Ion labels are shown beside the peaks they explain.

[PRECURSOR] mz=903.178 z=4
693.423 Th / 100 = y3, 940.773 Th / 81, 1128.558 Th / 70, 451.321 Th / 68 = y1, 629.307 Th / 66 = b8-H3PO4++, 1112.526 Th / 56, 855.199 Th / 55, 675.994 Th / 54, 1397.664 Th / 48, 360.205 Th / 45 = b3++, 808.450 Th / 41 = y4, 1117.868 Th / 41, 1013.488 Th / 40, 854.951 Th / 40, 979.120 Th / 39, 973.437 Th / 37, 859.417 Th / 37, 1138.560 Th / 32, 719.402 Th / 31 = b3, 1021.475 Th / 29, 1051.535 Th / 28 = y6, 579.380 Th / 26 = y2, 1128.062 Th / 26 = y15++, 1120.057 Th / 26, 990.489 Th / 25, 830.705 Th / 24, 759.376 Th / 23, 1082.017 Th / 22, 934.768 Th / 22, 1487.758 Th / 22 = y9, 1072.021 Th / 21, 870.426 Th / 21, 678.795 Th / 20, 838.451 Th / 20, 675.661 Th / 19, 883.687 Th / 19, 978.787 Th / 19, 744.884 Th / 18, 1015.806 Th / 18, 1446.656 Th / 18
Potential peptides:
#1 [TMTpro]-REEPS[Phospho]QEDLYGYRDHIWNEDNQK[TMTpro]: 90%
PTMs: a TMTpro tag on the N-terminus, phosphorylation on S5 and a TMTpro tag on K23; Molecular formula: C141[13C]14H232N39[15N]4O54P; Calculated mass: 3608.6818 Da; Explained intensity: 31%; Taxon: Plasmodium falciparum; Precursor neutral mass: 3608.683 Da; Order taken from the database: R1-E3, P4-D8, L9-D14, H15-W17, N18-E19

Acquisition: The origin of the sample is Plasmodium falciparum 3D7. Sample details: strain: 3D7; material: schizonts; treatment: compound 2 for 2 h then washout for 15 min; extract: phosphopeptides (SMOAC TiO2 and Fe-NTA), high pH reversed-phase fraction; tmt mix: PKG-GFP control, pkg T695A and pkg T695E lines (rapamycin treated), 3 biological x 2 technical replicates; fraction: 4. Enzymatic digestion was performed using trypsin. Peptides were fragmented with CID and the spectra were recorded on Orbitrap Eclipse.